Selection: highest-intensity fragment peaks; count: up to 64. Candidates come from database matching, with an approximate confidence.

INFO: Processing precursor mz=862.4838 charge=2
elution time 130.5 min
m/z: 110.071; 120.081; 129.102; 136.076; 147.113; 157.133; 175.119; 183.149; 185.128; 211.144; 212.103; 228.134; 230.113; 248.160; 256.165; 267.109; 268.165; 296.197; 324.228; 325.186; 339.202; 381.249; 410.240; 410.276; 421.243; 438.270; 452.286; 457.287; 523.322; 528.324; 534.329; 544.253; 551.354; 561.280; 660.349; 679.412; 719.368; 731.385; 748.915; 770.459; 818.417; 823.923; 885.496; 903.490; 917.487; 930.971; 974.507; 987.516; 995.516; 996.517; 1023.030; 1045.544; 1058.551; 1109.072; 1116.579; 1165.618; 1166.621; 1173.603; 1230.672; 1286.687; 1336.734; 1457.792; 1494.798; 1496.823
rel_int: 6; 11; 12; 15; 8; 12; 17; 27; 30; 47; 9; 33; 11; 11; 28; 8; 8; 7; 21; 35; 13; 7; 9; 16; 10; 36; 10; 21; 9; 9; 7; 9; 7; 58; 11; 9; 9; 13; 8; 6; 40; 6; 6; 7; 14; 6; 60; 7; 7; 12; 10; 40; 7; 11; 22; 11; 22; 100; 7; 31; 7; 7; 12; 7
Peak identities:
ion	m/z
y1	175.119
y5	561.280
y6	660.349
y7	731.385
y8	818.417
y9	917.487
y10	974.507
y11	1045.544
y12	1116.579
y13	1173.603
y14	1286.687
y16	1496.823
y16 2+	748.915
b2	228.134
b3	325.186
b4	438.270
b5	551.354
b7	679.412
y5-NH3	544.253
b4-NH3	421.243
b5-NH3	534.329
a4	410.276
int PL-CO	183.149
int PL	211.144
int NP	212.103
int AVP	268.165
int PLI	324.228
int PLIG	381.249
int PLIGA	452.286
int PLIGAA	523.322
Rank 1: INPLIGAAGVSAVPM(+15.99)AAR
Match confidence: likely, 80%
Could also be: INPLIGAAGVSAVPMSAR [long shot, 10%]
Observed mass: 1722.953 Da

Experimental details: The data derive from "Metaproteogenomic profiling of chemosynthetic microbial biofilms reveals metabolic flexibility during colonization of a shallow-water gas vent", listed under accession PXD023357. The sample: organism: microbial mat metagenome (Epsilon- and Gammaproteobacteria); material: filamentous microbial biofilm; setting: shallow-water marine gas vent, about 3 m depth; extract: total protein, Laemmli buffer and urea, in-gel trypsin digest; method: label-free nanoLC-MS/MS, C18, Q Exactive HF, data-dependent acquisition. The peptides come from proteins digested with trypsin.